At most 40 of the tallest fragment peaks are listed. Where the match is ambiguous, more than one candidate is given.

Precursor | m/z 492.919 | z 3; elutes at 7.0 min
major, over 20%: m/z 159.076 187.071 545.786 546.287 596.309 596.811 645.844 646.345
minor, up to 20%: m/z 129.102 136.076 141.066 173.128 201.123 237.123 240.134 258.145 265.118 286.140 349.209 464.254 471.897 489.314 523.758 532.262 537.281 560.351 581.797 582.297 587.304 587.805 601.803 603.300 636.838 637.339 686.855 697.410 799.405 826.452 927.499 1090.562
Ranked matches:
1) DAVTYTEHAK[+58.0055]RK (prob. 70%)
Ions assigned: 129.102 y(1)-H2O | 136.076 imm Y | 159.076 a(2) | 173.128 int. VT-CO | 187.071 b(2) | 201.123 int. VT | 237.123 int. TY-CO | 258.145 a(3) | 265.118 int. TY | 286.140 b(3) | 349.209 y(5)^2+ | 464.254 y(7)^2+ | 489.314 y(3) | 545.786 y(8)^2+ | 546.287 y(8)^2+ 13C | 560.351 y(4) | 587.304 y(9)-H2O^2+ | 587.805 y(9)-H2O^2+ 13C | 596.309 y(9)^2+ | 636.838 y(10)-H2O^2+ | 645.844 y(10)^2+ | 697.410 y(5) | 826.452 y(6) | 927.499 y(7) | 1090.562 y(8)

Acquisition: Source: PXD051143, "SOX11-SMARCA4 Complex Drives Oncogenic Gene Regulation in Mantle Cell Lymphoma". In terms of species, the sample is from Homo sapiens. Sample details: strain: JVM2; material: nuclear protein extract; genotype: BioID2-SOX11 fusion; treatment: doxycycline 0.1 ug/mL and biotin 50 uM; time: 24 h; extract: streptavidin pull-down of biotinylated proteins. The proteins underwent trypsin digestion. The instrument was Orbitrap Fusion Lumos, and the fragmentation method was HCD.